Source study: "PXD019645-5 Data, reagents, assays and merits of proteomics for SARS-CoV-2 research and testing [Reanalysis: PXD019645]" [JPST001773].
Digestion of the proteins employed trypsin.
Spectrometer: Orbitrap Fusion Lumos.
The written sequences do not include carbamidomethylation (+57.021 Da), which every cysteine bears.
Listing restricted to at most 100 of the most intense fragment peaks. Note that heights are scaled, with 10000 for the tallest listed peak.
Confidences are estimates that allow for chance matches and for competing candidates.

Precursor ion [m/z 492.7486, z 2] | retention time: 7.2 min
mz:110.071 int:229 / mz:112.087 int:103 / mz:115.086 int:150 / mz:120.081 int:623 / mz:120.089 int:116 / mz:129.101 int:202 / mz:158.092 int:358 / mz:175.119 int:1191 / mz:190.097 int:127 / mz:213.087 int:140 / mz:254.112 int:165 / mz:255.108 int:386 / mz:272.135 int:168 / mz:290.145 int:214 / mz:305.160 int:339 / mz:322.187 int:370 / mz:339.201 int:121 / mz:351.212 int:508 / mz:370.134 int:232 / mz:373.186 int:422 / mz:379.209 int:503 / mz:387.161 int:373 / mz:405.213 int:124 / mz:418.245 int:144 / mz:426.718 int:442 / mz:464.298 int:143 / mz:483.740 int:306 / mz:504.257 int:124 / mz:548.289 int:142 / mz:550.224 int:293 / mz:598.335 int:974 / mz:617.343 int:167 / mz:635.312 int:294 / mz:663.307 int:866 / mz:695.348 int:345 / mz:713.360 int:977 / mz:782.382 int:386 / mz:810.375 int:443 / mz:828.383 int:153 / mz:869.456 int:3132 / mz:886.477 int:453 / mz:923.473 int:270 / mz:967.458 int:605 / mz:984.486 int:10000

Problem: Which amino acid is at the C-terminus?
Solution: Arginine (R).

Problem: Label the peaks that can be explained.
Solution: y1 175.12; y2 322.19; y4 598.34; y5 713.36; y6 869.46; b2 272.14; b3 387.16; b4 550.22; b5 663.31; b6 810.38; y1-17 158.09; y2-17 305.16; y3-17 418.25; y5-18 695.35; y6-17(2+) 426.72; b2-17 255.11; b3-17 370.13; a5 635.31; a6 782.38; parent-18(2+) 483.74; parent 984.49; imm R-17 112.09; imm F 120.08

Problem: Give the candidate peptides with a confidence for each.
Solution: DRDYLFR (prob. 0.99)

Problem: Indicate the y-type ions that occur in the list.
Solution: y1, y2, y4, y5 and y6.

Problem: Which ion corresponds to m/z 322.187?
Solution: m/z 322.187 is y2: the last 2 residues (FR), charge 1+.

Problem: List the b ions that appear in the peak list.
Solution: b2, b3, b4, b5 and b6.